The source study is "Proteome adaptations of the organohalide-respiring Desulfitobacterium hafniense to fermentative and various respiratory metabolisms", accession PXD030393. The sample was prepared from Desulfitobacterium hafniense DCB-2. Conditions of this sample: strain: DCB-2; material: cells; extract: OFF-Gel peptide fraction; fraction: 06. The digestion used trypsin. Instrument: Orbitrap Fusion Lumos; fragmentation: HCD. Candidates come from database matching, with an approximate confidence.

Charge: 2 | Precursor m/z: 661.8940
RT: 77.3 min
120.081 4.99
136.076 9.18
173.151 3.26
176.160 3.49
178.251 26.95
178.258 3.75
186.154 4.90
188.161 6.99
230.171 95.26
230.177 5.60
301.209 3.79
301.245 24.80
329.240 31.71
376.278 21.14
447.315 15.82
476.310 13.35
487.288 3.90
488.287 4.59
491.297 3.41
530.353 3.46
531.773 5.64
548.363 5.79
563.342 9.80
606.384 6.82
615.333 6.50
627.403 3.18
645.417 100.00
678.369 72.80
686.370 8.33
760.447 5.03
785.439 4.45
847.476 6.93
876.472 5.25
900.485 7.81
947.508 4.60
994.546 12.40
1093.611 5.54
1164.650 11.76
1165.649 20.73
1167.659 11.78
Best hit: [TMT6plex]-VFSDPTAK[TMT6plex]
Confidence: 0.99
Not ruled out: none found
Modified residues: a TMT 6/10/11-plex tag on the N-terminus and a TMT 6/10/11-plex tag on K8
Formula: C55[13C]8H101N11[15N]2O17
Calculated mass: 1321.7647 Da
Precursor error: +6.6 ppm
Intensity explained: 72%
Backbone bonds with an ion: 7 of 7
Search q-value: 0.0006
Protein match: 4Fe-4S ferredoxin iron-sulfur binding domain protein (Dhaf_1976, B8FRA1)
Location: 69-76
Species: Desulfitobacterium hafniense
Precursor neutral mass: 1321.773 Da
Peak assignments: 120.081 [imm. F], 230.171 [intact tag], 301.245 [a1], 329.240 [b1], 376.278 [y1], 447.315 [y2], 476.310 [b2], 530.353 [y3-18], 548.363 [y3], 563.342 [b3], 627.403 [y4-18], 645.417 [y4], 678.369 [b4], 760.447 [y5], 847.476 [y6], 876.472 [b6], 947.508 [b7], 994.546 [y7]